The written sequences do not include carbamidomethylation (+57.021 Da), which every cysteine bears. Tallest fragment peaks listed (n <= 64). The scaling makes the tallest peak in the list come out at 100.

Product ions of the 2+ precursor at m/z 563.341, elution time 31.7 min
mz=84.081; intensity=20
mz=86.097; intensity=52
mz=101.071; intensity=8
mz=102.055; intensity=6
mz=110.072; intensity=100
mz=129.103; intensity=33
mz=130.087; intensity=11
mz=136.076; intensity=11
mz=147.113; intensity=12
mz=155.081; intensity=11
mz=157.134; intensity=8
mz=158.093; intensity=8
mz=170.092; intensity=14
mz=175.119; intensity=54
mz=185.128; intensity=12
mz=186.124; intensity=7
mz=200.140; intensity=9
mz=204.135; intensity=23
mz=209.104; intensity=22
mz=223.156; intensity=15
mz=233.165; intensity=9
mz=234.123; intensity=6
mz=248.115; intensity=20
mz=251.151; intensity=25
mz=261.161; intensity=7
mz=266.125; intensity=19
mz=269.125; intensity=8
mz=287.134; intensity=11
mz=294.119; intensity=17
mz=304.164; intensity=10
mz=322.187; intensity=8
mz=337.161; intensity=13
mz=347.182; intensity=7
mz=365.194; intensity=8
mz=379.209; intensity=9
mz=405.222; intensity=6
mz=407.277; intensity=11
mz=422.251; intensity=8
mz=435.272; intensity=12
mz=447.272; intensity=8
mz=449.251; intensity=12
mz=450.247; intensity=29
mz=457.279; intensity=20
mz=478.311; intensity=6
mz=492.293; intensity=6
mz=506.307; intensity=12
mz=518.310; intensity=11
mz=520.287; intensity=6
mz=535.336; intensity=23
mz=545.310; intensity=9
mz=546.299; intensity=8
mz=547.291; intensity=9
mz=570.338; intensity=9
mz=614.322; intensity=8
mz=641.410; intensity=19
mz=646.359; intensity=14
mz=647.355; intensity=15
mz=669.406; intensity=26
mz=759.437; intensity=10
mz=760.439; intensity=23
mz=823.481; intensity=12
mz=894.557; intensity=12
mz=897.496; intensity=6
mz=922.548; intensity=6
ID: RVGISGVPGVGK
Probability correct: 0.90
Theoretical neutral mass: 1124.6666 Da
Backbone bonds with an ion: 5 of 11
Source protein: Methylmalonyl Co-A mutase-associated GTPase MeaB (meaB, A0ABY6I1Z9)
Taxon: Streptomyces peucetius
Marked peaks:
mz=84.081; intensity=20; annotation=immonium K-NH3
mz=86.097; intensity=52; annotation=immonium L/I
mz=101.071; intensity=8; annotation=unassigned
mz=102.055; intensity=6; annotation=unassigned
mz=110.072; intensity=100; annotation=unassigned
mz=129.103; intensity=33; annotation=y1-H2O
mz=130.087; intensity=11; annotation=y1-NH3
mz=136.076; intensity=11; annotation=unassigned
mz=147.113; intensity=12; annotation=y1
mz=155.081; intensity=11; annotation=unassigned
mz=157.134; intensity=8; annotation=unassigned
mz=158.093; intensity=8; annotation=unassigned
mz=170.092; intensity=14; annotation=unassigned
mz=175.119; intensity=54; annotation=unassigned
mz=185.128; intensity=12; annotation=unassigned
mz=186.124; intensity=7; annotation=y2-H2O
mz=200.140; intensity=9; annotation=unassigned
mz=204.135; intensity=23; annotation=y2
mz=209.104; intensity=22; annotation=unassigned
mz=223.156; intensity=15; annotation=unassigned
mz=233.165; intensity=9; annotation=unassigned
mz=234.123; intensity=6; annotation=unassigned
mz=248.115; intensity=20; annotation=unassigned
mz=251.151; intensity=25; annotation=unassigned
mz=261.161; intensity=7; annotation=unassigned
mz=266.125; intensity=19; annotation=unassigned
mz=269.125; intensity=8; annotation=unassigned
mz=287.134; intensity=11; annotation=unassigned
mz=294.119; intensity=17; annotation=unassigned
mz=304.164; intensity=10; annotation=unassigned
mz=322.187; intensity=8; annotation=unassigned
mz=337.161; intensity=13; annotation=unassigned
mz=347.182; intensity=7; annotation=unassigned
mz=365.194; intensity=8; annotation=unassigned
mz=379.209; intensity=9; annotation=unassigned
mz=405.222; intensity=6; annotation=unassigned
mz=407.277; intensity=11; annotation=unassigned
mz=422.251; intensity=8; annotation=unassigned
mz=435.272; intensity=12; annotation=unassigned
mz=447.272; intensity=8; annotation=unassigned
mz=449.251; intensity=12; annotation=unassigned
mz=450.247; intensity=29; annotation=unassigned
mz=457.279; intensity=20; annotation=y5
mz=478.311; intensity=6; annotation=unassigned
mz=492.293; intensity=6; annotation=unassigned
mz=506.307; intensity=12; annotation=unassigned
mz=518.310; intensity=11; annotation=unassigned
mz=520.287; intensity=6; annotation=unassigned
mz=535.336; intensity=23; annotation=unassigned
mz=545.310; intensity=9; annotation=unassigned
mz=546.299; intensity=8; annotation=unassigned
mz=547.291; intensity=9; annotation=unassigned
mz=570.338; intensity=9; annotation=b6
mz=614.322; intensity=8; annotation=unassigned
mz=641.410; intensity=19; annotation=a7
mz=646.359; intensity=14; annotation=unassigned
mz=647.355; intensity=15; annotation=unassigned
mz=669.406; intensity=26; annotation=b7
mz=759.437; intensity=10; annotation=unassigned
mz=760.439; intensity=23; annotation=unassigned
mz=823.481; intensity=12; annotation=b9
mz=894.557; intensity=12; annotation=a10
mz=897.496; intensity=6; annotation=unassigned
mz=922.548; intensity=6; annotation=b10

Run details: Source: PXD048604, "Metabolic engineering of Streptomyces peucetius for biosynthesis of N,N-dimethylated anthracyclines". Sample from Streptomyces peucetius subsp. caesius. Proteolysis was carried out with trypsin. Fragmentation: HCD; instrument: Q Exactive HF.